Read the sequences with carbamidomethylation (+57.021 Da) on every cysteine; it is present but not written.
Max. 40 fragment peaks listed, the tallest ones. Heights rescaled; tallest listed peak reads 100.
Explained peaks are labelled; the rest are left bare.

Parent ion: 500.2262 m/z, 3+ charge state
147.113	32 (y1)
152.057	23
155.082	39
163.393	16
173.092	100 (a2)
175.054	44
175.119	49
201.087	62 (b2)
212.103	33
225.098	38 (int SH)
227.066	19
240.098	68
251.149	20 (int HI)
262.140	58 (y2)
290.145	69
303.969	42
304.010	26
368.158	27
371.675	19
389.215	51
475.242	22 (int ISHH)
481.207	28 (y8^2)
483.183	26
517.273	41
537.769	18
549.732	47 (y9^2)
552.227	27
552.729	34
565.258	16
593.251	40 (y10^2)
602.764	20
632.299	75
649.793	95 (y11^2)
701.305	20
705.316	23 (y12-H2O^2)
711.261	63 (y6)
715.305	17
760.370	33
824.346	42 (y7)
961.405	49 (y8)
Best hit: AEISHHISSCDDK (confidence 99%)
Modified residues: only the fixed ones
Molecular formula: C60H95N19O24S
Cleavages seen: 8 of 12
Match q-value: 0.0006
Organism: Bos taurus
Precursor neutral mass: 1497.657 Da

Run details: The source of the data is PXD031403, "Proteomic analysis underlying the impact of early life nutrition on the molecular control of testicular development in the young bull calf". Biological source: Bos taurus. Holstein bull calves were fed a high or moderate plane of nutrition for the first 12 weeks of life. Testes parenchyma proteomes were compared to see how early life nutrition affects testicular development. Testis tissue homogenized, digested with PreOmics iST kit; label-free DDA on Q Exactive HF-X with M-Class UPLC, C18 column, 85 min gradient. Proteins were subjected to digestion with trypsin. The fragments were produced by HCD.